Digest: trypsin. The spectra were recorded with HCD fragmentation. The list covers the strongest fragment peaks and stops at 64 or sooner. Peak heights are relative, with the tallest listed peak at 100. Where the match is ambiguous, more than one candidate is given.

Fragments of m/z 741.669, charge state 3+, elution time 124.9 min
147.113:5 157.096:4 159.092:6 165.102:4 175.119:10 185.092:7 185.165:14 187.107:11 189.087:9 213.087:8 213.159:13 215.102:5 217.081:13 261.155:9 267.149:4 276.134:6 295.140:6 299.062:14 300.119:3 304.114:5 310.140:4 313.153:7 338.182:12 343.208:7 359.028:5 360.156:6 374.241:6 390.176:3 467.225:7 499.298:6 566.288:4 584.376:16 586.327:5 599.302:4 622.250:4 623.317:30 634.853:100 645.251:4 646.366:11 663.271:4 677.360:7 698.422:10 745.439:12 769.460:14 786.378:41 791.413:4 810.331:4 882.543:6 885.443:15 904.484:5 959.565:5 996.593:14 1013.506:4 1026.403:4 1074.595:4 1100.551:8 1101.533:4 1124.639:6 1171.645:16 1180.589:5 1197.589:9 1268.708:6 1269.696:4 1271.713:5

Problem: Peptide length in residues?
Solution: Peptide length = 19 residues.

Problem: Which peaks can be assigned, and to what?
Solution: 175.12 = y1+; 338.18 = y2+; 467.23 = y3+; 566.29 = y4+; 623.32 = y5+; 786.38 = y6+; 885.44 = y7+; 1013.51 = y8+; 1197.59 = y10+; 599.30 = y10++; 217.08 = b2+; 304.11 = b3+; 810.33 = b7+; 1026.40 = b9+; 645.25 = b6-H2O+; 189.09 = a2+; 295.14 = internal-PSQ-H2O; 300.12 = internal-SPD; 313.15 = internal-PSQ; 360.16 = internal-PDF; 622.25 = internal-PDFFD

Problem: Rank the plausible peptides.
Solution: SESPDFFDTPSQVYGVEYR, confident
Further peaks fit a co-eluting peptide: DVPPDTIVFGVPAR [z=2] - 215.10 = b2+; 343.21 = y3+; 499.30 = y5+; 646.37 = y6+; 745.44 = y7+; 959.57 = y9+; 1074.60 = y10+; 1171.65 = y11+